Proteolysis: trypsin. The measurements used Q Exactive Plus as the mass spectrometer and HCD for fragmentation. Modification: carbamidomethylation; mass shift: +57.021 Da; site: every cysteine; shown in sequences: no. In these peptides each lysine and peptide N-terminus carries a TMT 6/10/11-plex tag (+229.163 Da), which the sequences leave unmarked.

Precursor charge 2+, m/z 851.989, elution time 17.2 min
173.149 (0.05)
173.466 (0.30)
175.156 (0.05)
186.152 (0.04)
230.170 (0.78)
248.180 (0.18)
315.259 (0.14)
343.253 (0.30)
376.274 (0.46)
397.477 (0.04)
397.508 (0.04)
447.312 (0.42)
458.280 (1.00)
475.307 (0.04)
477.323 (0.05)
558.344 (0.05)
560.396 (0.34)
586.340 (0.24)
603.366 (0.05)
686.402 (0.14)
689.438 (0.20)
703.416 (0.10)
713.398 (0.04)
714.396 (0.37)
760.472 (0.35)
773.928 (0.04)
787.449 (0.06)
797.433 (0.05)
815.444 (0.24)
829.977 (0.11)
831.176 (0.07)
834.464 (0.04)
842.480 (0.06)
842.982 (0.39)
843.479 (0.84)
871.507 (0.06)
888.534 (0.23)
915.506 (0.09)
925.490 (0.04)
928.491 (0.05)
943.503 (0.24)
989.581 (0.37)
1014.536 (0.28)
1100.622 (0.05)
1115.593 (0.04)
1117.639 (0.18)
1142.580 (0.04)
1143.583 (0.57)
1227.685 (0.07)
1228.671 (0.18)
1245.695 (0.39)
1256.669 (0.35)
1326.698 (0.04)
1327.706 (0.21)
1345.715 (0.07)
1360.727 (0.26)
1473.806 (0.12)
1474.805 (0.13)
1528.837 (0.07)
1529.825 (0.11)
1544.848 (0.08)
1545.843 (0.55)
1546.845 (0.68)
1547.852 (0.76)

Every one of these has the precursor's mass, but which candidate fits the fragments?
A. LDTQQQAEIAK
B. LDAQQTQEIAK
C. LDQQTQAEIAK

Answer: C
Tally of matched b and y ions: 16 for A, 12 for B and 20 for C.

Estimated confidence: 0.99
Peaks accounted for: 230.170 = intact tag | 315.259 = a(1) | 343.253 = b(1) | 376.274 = y(1) | 447.312 = y(2) | 458.280 = b(2) | 558.344 = a(3) | 560.396 = y(3) | 586.340 = b(3) | 686.402 = a(4) | 689.438 = y(4) | 714.396 = b(4) | 760.472 = y(5) | 787.449 = a(5) | 797.433 = b(5)-H2O | 815.444 = b(5) | 842.982 = prec-H2O++ | 843.479 = prec-NH3++ | 871.507 = y(6)-NH3 | 888.534 = y(6) | 915.506 = a(6) | 925.490 = b(6)-H2O | 943.503 = b(6) | 989.581 = y(7) | 1014.536 = b(7) | 1100.622 = y(8)-NH3 | 1115.593 = a(8) | 1117.639 = y(8) | 1143.583 = b(8) | 1227.685 = y(9)-H2O | 1228.671 = y(9)-NH3 | 1245.695 = y(9) | 1256.669 = b(9) | 1327.706 = b(10) | 1360.727 = y(10)